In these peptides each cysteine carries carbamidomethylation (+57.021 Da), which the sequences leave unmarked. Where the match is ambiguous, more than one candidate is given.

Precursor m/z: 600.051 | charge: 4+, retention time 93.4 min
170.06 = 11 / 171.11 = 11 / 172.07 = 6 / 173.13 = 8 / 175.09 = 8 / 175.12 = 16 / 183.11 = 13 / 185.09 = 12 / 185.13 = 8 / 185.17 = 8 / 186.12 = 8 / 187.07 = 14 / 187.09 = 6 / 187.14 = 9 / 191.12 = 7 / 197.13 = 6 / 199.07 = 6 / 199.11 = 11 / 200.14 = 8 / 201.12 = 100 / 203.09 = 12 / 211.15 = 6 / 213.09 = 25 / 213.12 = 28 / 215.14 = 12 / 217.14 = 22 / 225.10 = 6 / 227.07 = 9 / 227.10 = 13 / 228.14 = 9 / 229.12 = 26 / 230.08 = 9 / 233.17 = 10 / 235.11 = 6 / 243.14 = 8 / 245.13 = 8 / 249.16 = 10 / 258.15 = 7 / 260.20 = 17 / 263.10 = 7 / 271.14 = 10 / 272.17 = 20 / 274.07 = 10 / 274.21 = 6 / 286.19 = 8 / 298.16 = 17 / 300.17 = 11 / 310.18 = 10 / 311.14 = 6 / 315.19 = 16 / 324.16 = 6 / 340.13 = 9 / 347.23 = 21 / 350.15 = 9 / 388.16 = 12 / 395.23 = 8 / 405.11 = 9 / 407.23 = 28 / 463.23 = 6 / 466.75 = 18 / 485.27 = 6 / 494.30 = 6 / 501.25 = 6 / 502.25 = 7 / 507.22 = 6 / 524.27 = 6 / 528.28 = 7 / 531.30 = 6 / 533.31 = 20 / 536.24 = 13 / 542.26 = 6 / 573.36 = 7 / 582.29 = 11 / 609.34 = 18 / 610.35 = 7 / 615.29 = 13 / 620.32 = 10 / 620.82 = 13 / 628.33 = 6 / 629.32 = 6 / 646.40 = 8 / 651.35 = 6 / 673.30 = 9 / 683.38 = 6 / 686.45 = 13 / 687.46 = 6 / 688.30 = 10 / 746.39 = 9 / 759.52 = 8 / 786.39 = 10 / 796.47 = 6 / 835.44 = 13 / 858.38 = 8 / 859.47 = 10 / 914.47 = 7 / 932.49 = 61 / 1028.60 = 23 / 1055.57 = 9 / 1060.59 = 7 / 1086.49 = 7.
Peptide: VGNVGDYMAMLWKPPEPDHIK, fairly confident, 90%
Monoisotopic mass: 2396.1657 Da
Share of listed intensity explained: 14%
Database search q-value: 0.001
Protein match: LytR/CpsA/Psr regulator C-terminal domain-containing protein (KsCSTR_42580, Q1PXC6)
Taxon: Kuenenia stuttgartiensis
Precursor neutral mass: 2396.175 Da
Order not shown by the fragments: V1-N3, V4-D6, Y7-W12, P15-E16, P17-H19, I20-K21
Fragment ions:
260.20  y2+
271.14  b3+
466.75  y8++
542.26  b6+
609.34  y5+
688.30  b7-NH3+
835.44  y7+
914.47  y8-H2O+
932.49  y8+
1060.59  y9+

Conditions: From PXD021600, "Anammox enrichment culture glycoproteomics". The study covers Candidatus Kuenenia stuttgartensis and Candidatus Brocadia sapporoensis. The sample: material: enrichment culture biomass. Proteins were subjected to digestion with trypsin. The peptide ions were fragmented by HCD; the mass spectrometer was Q Exactive.